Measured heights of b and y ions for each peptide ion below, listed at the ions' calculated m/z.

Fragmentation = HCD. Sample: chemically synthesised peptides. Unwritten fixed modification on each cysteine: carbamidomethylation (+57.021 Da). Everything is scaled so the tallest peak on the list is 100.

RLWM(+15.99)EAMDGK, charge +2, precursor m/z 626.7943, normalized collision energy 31
147.11 <27%> y1;
204.13 <100%> y2;
270.19 <3%> b2;
319.16 <25%> y3;
366.68 <4%> b5^2;
450.20 <4%> y4;
456.27 <4%> b3;
521.24 <3%> y5;
732.35 <15%> b5;
803.39 <13%> b6;
934.43 <17%> b7;
1049.45 <50%> b8;
1106.48 <17%> b9

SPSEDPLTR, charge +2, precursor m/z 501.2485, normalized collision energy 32
175.12 <5%> y1;
185.09 <30%> b2;
243.66 <3%> y4^2;
272.12 <5%> b3;
276.17 <3%> y2;
301.17 <1%> y5^2;
389.25 <2%> y3;
401.17 <2%> b4;
409.21 <1%> y7^2;
457.73 <47%> y8^2;
486.30 <100%> y4;
516.19 <6%> b5;
601.33 <20%> y5;
726.33 <1%> b7;
730.37 <16%> y6;
817.41 <54%> y7;
827.38 <3%> b8;
914.46 <2%> y8

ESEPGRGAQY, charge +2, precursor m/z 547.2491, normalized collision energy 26
182.08 <33%> y1;
217.08 <9%> b2;
310.14 <8%> y2;
346.12 <11%> b3;
357.16 <1%> b7^2;
374.69 <79%> y7^2;
381.18 <1%> y3;
438.20 <1%> y4;
439.21 <5%> y8^2;
456.71 <11%> b9^2;
482.73 <2%> y9^2;
594.30 <1%> y5;
651.32 <8%> y6;
656.30 <2%> b6;
713.32 <1%> b7;
748.37 <100%> y7;
784.36 <7%> b8;
877.42 <10%> y8;
912.42 <9%> b9;
964.45 <2%> y9

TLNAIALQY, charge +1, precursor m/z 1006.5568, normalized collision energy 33
182.08 <1%> y1;
215.14 <16%> b2;
310.14 <13%> y2;
329.18 <49%> b3;
400.22 <100%> b4;
423.22 <4%> y3;
494.26 <3%> y4;
513.30 <21%> b5;
584.34 <31%> b6;
607.34 <2%> y5;
697.42 <7%> b7;
825.48 <1%> b8

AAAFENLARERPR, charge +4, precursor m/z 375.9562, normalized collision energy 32
143.08 <56%> b2;
175.12 <61%> y1;
272.17 <25%> y2;
337.87 <15%> y8^3;
357.21 <4%> y5^2;
380.88 <14%> y9^3;
392.73 <5%> y6^2;
429.90 <74%> y10^3;
449.27 <6%> y7^2;
453.58 <52%> y11^3;
477.26 <18%> y12^3;
506.29 <41%> y8^2;
557.32 <7%> y4;
570.82 <100%> y9^2;
615.32 <4%> b11^2;
644.35 <75%> y10^2;
679.87 <15%> y11^2

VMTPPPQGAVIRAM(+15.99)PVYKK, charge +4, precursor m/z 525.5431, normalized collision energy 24
147.11 <8%> y1;
231.12 <19%> b2;
332.16 <10%> b3;
431.26 <4%> y11^3;
450.26 <3%> y12^3;
525.30 <100%> y14^3;
557.65 <29%> y15^3;
561.33 <15%> y9^2;
590.00 <75%> y16^3;
610.86 <15%> y10^2;
623.32 <16%> b6;
623.69 <50%> y17^3;
624.35 <22%> b12^2;
646.38 <9%> y11^2;
659.87 <10%> b13^2;
674.89 <71%> y12^2;
738.92 <12%> y13^2;
787.45 <11%> y14^2;
835.97 <21%> y15^2

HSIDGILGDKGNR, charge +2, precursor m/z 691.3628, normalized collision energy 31
175.12 <12%> y1;
225.10 <100%> b2;
338.18 <17%> b3;
346.18 <8%> y3;
453.21 <41%> b4;
474.28 <79%> y4;
510.23 <7%> b5;
522.78 <4%> y10^2;
579.32 <7%> y11^2;
589.31 <4%> y5;
622.83 <31%> y12^2;
623.31 <38%> b6;
646.33 <37%> y6;
736.40 <15%> b7;
759.41 <44%> y7;
872.49 <6%> y8;
908.45 <23%> b9;
929.52 <64%> y9;
1044.54 <45%> y10;
1157.63 <54%> y11;
1244.66 <42%> y12

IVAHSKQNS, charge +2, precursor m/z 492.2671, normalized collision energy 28
106.05 <12%> y1;
213.16 <37%> b2;
220.09 <26%> y2;
350.67 <35%> y6^2;
386.19 <100%> y7^2;
435.73 <37%> y8^2;
563.28 <46%> y5;
700.34 <47%> y6;
771.37 <89%> y7

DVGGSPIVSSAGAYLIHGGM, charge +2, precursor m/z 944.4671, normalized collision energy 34
150.06 <2%> y1;
215.10 <22%> b2;
264.10 <2%> y3;
272.12 <8%> b3;
329.15 <16%> b4;
401.16 <100%> y4;
416.18 <22%> b5;
513.23 <8%> b6;
514.24 <25%> y5;
626.31 <11%> b7;
627.33 <20%> y6;
725.38 <7%> b8;
736.88 <11%> y15^2;
790.39 <12%> y7;
861.43 <6%> y8;
918.45 <23%> y9;
989.49 <14%> y10;
1076.52 <18%> y11;
1163.55 <48%> y12;
1262.62 <31%> y13;
1375.70 <2%> y14;
1472.76 <10%> y15